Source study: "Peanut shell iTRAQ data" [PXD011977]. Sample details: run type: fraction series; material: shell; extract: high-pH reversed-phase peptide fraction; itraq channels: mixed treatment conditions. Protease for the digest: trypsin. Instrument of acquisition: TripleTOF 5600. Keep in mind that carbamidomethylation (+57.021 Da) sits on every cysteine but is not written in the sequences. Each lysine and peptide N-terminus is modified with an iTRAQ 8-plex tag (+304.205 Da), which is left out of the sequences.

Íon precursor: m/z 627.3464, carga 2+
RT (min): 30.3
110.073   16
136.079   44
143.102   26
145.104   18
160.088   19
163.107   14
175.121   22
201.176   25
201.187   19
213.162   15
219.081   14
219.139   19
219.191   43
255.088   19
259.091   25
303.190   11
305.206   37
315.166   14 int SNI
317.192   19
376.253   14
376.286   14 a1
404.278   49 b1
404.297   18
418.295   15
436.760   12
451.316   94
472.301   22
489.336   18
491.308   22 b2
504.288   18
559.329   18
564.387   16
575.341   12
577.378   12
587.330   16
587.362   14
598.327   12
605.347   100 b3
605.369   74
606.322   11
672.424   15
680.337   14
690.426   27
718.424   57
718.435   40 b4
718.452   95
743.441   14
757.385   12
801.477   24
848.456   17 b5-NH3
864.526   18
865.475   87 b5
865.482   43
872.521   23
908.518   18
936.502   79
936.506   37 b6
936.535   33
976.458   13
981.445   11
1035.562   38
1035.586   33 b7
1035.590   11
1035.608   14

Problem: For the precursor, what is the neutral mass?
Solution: Result 1252.678 Da; calc: (m/z − 1.00728) × 2.

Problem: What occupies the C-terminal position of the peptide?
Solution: It is serine (S).

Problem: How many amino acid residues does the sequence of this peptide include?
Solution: The peptide is 9 residues long.

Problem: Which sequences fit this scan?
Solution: VSNIM[Oxidation]AVLS
Estimated probability: 0.99

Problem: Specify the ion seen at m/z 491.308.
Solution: It is b2 at m/z 491.308: the first 2 residues (VS), charge 1+.

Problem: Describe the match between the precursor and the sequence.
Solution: Using the theoretical m/z of 627.3575, one obtains an error of -17.6 ppm.

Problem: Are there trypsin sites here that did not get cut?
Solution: Missed sites: 0.

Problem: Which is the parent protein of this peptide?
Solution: 20 kDa chaperonin, chloroplastic (Ahy_A03g013724, A0A445DW27), residues 244 to 252.